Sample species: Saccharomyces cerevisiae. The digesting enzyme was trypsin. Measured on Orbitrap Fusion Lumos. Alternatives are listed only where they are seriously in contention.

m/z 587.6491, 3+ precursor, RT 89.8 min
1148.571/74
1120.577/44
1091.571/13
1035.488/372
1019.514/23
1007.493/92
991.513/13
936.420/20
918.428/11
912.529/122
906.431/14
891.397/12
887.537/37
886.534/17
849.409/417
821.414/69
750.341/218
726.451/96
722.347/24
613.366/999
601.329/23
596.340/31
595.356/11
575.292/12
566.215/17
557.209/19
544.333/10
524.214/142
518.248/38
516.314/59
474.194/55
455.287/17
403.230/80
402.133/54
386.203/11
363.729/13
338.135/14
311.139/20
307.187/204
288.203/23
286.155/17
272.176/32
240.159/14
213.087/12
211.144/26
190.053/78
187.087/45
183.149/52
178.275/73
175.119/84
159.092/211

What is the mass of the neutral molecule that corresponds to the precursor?
1759.925 Da, where the mass equals 3 times (m/z − 1.00728).

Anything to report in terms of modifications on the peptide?
The answer is no.

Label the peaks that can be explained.
y1+ +R = 175.119, y3+ +LD = 403.230, y4+ +I = 516.314, y5+ +P = 613.366, y5++ = 307.187, y6+ +I = 726.451, y6++ = 363.729, y7+ +W = 912.529, b4+ = 474.194, b6+ +LY = 750.341, b7+ +V = 849.409, b8+ +W = 1035.488, b8++ = 518.248, b9+ +I = 1148.571, y3-NH3+ = 386.203, y5-H2O+ = 595.356, y5-NH3+ = 596.340, a6+ = 722.347, a7+ = 821.414, a8+ = 1007.493, a9+ = 1120.577, internal-IP-CO = 183.149, internal-IP = 211.144, internal-VW = 286.155, immonium W = 159.092

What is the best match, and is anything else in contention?
1. SRDDLYVWIPILDR (0.99)

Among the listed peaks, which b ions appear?
b4, b6, b7, b8 and b9.

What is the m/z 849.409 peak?
At m/z 849.409: b7+, corresponding to the first 7 residues (SRDDLYV), charge 1+.